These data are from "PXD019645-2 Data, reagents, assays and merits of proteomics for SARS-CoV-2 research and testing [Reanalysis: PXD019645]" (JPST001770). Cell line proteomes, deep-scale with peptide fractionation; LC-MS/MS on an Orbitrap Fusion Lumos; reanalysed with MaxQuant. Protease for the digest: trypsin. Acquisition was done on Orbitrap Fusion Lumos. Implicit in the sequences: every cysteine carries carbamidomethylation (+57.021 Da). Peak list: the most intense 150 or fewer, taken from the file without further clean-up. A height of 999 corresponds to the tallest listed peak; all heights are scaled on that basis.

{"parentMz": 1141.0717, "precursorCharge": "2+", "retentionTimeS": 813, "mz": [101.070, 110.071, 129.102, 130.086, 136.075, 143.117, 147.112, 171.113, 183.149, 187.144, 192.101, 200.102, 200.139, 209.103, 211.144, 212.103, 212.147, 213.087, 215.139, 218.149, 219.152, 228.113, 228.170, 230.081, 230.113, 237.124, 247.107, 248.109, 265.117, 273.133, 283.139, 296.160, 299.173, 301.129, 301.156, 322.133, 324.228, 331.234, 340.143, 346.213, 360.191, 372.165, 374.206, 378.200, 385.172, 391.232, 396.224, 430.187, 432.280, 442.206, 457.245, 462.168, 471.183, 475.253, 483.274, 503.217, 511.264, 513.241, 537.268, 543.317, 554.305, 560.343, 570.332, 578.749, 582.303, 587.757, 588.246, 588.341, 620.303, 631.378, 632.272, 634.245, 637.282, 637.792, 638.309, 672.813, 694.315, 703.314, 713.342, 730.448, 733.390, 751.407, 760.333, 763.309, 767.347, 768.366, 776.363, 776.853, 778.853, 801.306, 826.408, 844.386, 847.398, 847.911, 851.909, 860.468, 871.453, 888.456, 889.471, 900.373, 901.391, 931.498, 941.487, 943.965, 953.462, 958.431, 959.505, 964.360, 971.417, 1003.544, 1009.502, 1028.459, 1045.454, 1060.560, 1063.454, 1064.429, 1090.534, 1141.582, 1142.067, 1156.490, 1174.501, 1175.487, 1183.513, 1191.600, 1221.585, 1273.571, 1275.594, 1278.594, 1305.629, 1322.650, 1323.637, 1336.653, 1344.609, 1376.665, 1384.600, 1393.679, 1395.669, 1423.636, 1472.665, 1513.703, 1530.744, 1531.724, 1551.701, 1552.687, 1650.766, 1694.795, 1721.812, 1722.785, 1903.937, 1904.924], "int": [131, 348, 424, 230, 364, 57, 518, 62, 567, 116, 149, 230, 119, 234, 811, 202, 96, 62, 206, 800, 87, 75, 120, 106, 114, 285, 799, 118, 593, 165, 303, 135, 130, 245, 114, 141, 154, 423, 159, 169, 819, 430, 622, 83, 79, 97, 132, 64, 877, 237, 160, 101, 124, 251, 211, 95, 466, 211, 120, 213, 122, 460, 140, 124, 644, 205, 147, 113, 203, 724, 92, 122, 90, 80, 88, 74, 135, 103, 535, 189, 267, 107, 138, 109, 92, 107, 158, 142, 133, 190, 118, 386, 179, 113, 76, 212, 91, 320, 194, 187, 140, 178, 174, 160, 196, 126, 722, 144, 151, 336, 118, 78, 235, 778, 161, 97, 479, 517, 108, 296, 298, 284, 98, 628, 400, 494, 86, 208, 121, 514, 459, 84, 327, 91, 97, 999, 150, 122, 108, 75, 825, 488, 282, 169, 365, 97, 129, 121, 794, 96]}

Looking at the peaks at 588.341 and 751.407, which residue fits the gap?
Peak-to-peak difference 163.066; matches tyrosine (Y), residue mass 163.063.

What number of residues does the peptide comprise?
21 residues long.

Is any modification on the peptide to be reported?
Modifications to report: none.

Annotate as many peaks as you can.
147.112 -> y1+, 218.149 -> y2+, 331.234 -> y3+, 432.280 -> y4+, 560.343 -> y5+, 631.378 -> y6+, 730.448 -> y7+, 1003.544 -> y10+, 1060.560 -> y11+, 1191.600 -> y12+, 1322.650 -> y13+, 1393.679 -> y14+, 1530.744 -> y15+, 847.398 -> y16++, 1903.937 -> y18+, 265.117 -> b2+, 378.200 -> b3+, 475.253 -> b4+, 588.341 -> b5+, 751.407 -> b6+, 888.456 -> b7+, 959.505 -> b8+, 1090.534 -> b9+, 1221.585 -> b10+, 1278.594 -> b11+, 1551.701 -> b14+, 776.363 -> b14++, 1650.766 -> b15+, 1721.812 -> b16+, 129.102 -> y1-H2O+, 130.086 -> y1-NH3+, 200.139 -> y2-H2O+, 543.317 -> y5-NH3+, 1305.629 -> y13-NH3+, 1376.665 -> y14-NH3+, 1513.703 -> y15-NH3+, 943.965 -> y18-NH3++, 247.107 -> b2-H2O+, 360.191 -> b3-H2O+, 457.245 -> b4-H2O+, 570.332 -> b5-H2O+, 733.390 -> b6-H2O+, 941.487 -> b8-H2O+, 767.347 -> b14-H2O++, 237.124 -> a2+, 860.468 -> a7+, 931.498 -> a8+, 143.117 -> int(VA-CO), 171.113 -> int(VA), 183.149 -> int(LP-CO), 187.144 -> int(TL-CO), 200.102 -> int(AQ), 209.103 -> int(HA), 211.144 -> int(LP), 212.103 -> int(QT-H2O), 215.139 -> int(TL), 230.113 -> int(QT), 273.133 -> int(YH-CO), 299.173 -> int(VAQ), 301.129 -> int(YH), 324.228 -> int(LPL), 340.143 -> int(HAM), 372.165 -> int(YHA), 374.206 -> int(PLY), 471.183 -> int(HAMM), 511.264 -> int(PLYH), 582.303 -> int(PLYHA), 713.342 -> int(PLYHAM), 101.070 -> immonium Q, 110.071 -> immonium H, 136.075 -> immonium Y, 212.147 -> int(LP) isotope, 219.152 -> y2+ isotope, 248.109 -> b2-H2O+ isotope, 1904.924 -> y18+ isotope

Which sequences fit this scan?
YTLPLYHAMMGGSEVAQTLAK, probability 0.99

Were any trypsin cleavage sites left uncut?
There are none.

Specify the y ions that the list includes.
y1, y2, y3, y4, y5, y6, y7, y10, y11, y12, y13, y14, y15, y16 and y18.

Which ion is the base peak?
What appears at m/z 1393.679 is y14+, namely the last 14 residues (AMMGGSEVAQTLAK), charge 1+.

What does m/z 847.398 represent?
For m/z 847.398, the assignment is y16++: the last 16 residues (YHAMMGGSEVAQTLAK), charge 2+.